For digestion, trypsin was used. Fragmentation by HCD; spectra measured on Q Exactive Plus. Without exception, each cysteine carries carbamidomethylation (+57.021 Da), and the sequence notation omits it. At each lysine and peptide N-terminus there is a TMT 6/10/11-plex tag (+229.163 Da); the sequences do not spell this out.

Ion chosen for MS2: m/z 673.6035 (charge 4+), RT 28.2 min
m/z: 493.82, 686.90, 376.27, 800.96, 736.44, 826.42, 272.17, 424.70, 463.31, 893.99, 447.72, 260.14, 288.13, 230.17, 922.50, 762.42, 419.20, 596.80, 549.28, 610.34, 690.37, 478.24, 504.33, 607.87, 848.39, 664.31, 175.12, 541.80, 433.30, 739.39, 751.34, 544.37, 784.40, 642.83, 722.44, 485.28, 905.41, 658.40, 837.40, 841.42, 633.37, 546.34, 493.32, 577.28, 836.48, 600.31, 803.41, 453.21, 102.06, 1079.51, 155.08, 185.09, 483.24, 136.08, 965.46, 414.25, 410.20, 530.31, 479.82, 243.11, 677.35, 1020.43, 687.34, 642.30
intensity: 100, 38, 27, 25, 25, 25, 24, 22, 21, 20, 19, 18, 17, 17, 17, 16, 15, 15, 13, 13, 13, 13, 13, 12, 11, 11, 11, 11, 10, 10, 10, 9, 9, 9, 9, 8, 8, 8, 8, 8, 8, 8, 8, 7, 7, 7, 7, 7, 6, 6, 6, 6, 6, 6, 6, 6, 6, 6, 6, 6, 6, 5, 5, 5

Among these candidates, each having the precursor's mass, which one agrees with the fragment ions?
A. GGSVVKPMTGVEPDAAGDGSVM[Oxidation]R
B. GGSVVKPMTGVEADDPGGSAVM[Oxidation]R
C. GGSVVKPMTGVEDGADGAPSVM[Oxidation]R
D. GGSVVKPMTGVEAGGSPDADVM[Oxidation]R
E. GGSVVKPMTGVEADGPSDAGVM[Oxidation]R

Candidate E. Ion types: b and y; matched: 8 for A, 13 for B, 11 for C, 10 for D and 20 for E.

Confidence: high
Assignments:
imm(E) 102.06
int. GP 155.08
y1 175.12
int. PS 185.09
tag ion 230.17
y4-CH4SO 414.25
y8++ 424.70
y9++ 453.21
y4 478.24
y5-CH4SO 485.28
b6++ 493.82
b4 530.31
y5 549.28
y6-CH4SO 600.31
b8++ 607.87
b9++ 658.40
y6 664.31
b10++ 686.90
y7-CH4SO 687.34
b11++ 736.44
y7 751.34
y8-CH4SO 784.40
b12++ 800.96
b13++ 836.48
y9-CH4SO 841.42
y8 848.39
b14++ 893.99
y9 905.41
b15++ 922.50
y10 1020.43